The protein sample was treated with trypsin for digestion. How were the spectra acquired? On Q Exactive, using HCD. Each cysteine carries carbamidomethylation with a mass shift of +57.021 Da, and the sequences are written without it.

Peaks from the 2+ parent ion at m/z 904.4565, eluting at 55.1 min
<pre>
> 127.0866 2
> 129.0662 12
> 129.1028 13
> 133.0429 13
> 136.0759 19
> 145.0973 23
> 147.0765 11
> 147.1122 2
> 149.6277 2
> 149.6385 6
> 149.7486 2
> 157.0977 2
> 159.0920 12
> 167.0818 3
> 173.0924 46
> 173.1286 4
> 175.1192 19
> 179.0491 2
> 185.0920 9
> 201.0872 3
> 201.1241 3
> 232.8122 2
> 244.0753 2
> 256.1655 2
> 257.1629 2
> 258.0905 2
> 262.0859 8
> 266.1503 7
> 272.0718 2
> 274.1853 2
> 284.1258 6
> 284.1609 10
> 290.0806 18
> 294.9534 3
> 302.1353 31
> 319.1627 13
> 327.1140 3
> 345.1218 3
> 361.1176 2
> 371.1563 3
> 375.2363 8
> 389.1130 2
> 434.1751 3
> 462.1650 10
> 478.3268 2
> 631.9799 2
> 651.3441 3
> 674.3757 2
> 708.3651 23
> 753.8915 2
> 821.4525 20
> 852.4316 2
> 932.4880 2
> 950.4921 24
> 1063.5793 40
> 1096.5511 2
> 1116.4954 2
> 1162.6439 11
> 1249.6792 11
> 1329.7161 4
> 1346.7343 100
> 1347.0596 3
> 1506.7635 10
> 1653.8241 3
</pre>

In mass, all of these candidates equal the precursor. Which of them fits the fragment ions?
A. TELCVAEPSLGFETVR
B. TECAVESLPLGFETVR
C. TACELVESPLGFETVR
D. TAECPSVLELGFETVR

(D)

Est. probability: 0.99
Interpreted peaks: 175.1192 [y1] | 274.1853 [y2] | 375.2363 [y3] | 651.3441 [y5] | 708.3651 [y6] | 821.4525 [y7] | 950.4921 [y8] | 1063.5793 [y9] | 1162.6439 [y10] | 1249.6792 [y11] | 1346.7343 [y12] | 1506.7635 [y13] | 753.8915 [y13 2+] | 173.0924 [b2] | 302.1353 [b3] | 462.1650 [b4] | 257.1629 [y2-NH3] | 932.4880 [y8-H2O] | 1329.7161 [y12-NH3] | 284.1258 [b3-H2O] | 145.0973 [a2] | 157.0977 [internal-PS-CO] | 167.0818 [internal-PS-H2O] | 173.1286 [internal-TV-CO] | 185.0920 [internal-PS] | 201.0872 [internal-AE] | 201.1241 [internal-TV] | 258.0905 [internal-CP] | 262.0859 [internal-EC-CO] | 266.1503 [internal-PSV-H2O] | 272.0718 [internal-EC-H2O] | 284.1609 [internal-PSV] | 290.0806 [internal-EC] | 327.1140 [internal-CPS-H2O] | 345.1218 [internal-CPS] | 361.1176 [internal-AEC] | 133.0429 [immonium C(cam)]